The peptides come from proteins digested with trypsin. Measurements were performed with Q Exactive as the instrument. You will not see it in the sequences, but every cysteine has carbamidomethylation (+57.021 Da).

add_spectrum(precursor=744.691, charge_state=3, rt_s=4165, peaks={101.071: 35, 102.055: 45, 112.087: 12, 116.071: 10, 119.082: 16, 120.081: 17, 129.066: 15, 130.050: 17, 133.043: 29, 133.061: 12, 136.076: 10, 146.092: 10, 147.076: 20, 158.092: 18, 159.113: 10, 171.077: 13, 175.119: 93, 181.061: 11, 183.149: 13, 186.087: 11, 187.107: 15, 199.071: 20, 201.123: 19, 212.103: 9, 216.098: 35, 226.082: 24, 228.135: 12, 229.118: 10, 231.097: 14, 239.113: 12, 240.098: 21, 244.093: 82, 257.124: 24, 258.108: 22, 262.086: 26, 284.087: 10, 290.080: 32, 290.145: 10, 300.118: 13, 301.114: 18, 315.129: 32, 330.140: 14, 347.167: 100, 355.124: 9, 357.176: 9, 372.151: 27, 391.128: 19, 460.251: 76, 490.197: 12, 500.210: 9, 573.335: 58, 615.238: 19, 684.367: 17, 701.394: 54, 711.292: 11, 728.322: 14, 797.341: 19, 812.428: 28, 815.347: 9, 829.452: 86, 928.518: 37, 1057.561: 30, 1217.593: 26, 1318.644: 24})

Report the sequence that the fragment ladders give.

Since the precursor at m/z 744.691 has charge 3+, its neutral mass is 2231.051 Da.

Start at 19.018 (water plus a proton) and follow the y series from the C-terminus:
y1 175.119: +156.101 = R
y2 290.145: +115.026 = D
y3 347.167: +57.022 = G
y4 460.251: +113.084 = L/I
y5 573.335: +113.084 = L/I
y6 701.394: +128.059 = Q
y7 829.452: +128.058 = Q
y8 928.518: +99.066 = V
y9 1057.561: +129.043 = E
y10 1217.593: +160.032 = C(+57.02)
y11 1318.644: +101.051 = T
Step from the final y ion to the whole peptide (MH+): 913.41 = residues left unassigned

b series, read from the N-terminus, beginning at a proton (1.007):
b2 244.093: +243.086 = perhaps D + Q, or E + N, or G + W (order unknown)
b3 315.129: +71.036 = A
b4 372.151: +57.022 = G
b5 500.210: +128.059 = Q
b6 615.238: +115.028 = D
b7 728.322: +113.084 = L/I
b8 815.347: +87.025 = S

From b 815.347, y 1318.644 and the neutral mass: 99.07 = V

Combined: {243.086}AGQDLSVTCEVQQLLGDR. These steps give only the mass of each gap. Mass does not tell L from I, so L stands for either.

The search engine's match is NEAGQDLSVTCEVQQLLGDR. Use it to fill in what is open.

243.086 Da is NE, whose residues add up to 243.086.
Total: 2231.049 Da calculated, 2231.051 Da from the precursor.

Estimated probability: 99%
Ion assignments: 347.167 (y3), 175.119 (y1), 829.452 (y7), 244.093 (b2), 460.251 (y4), 573.335 (y5), 701.394 (y6), 102.055 (imm E), 928.518 (y8), 101.071 (imm Q), 216.098 (a2), 290.080 (internal CE), 315.129 (b3), 1057.561 (y9), 133.043 (imm C(cam)), 812.428 (y7-NH3), 372.151 (b4), 262.086 (internal TC), 1217.593 (y10), 1318.644 (y11), 257.124 (internal QQ), 226.082 (b2-H2O), 258.108 (internal EAG), 240.098 (internal EAG-H2O), 201.123 (internal LS), 797.341 (b8-H2O), 615.238 (b6), 391.128 (internal TCE), 301.114 (internal GQD), 158.092 (y1-NH3), 684.367 (y6-NH3), 129.066 (internal AG), 187.107 (internal SV), 330.140 (y3-NH3), 728.322 (b7), 228.135 (internal VQ), 490.197 (internal VTCE), 112.087 (imm R-NH3), 186.087 (internal GQ), 711.292 (b7-NH3), 159.113 (internal SV-CO), 290.145 (y2), 229.118 (internal DL), 500.210 (b5), 815.347 (b8), 355.124 (b4-NH3), 357.176 (internal QDL)